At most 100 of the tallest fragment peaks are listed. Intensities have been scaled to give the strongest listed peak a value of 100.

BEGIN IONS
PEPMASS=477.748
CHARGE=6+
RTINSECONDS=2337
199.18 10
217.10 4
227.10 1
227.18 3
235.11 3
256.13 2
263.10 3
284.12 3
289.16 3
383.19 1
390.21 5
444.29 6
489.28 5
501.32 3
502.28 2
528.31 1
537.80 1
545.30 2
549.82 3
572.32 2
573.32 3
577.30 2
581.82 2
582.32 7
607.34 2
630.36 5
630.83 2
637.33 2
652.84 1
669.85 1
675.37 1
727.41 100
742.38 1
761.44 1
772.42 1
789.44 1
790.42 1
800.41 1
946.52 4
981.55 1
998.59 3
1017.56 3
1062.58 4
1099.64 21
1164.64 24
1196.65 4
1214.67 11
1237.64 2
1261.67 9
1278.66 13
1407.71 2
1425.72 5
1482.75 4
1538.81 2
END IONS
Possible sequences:
#1 LAAPSHWM(ox)LD(cam)KLSGTYAPRPSAGPHK	0.15
#2 LAAPSH(cam)WM(ox)LDKLSGTYAPRPSAGPHK	0.10
#3 LAAPSHWM(ox)LDK(cam)LSGTYAPRPSAGPHK	0.05
#4 (cam)-LAAPSHWM(ox)LDKLSGTYAPRPSAGPHK	0.05
The doubt is over which residue is modified.
Marked peaks under the best match: y14 1425.72, y9 946.52, y10 1017.56, b6^2 289.16, y11-H2O^2 581.82, y15 1538.81, y14-H2O 1407.71, b6 577.30, y7-H2O 675.37, y13^2 669.85

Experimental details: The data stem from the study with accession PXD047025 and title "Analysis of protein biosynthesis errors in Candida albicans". Derived from Candida albicans. Sample conditions: strain: T0; genotype: wild type; material: cells; medium: YPD; time: exponential phase (OD 1.0-1.5). The proteins underwent trypsin digestion. Mass spectrometer used: Q Exactive.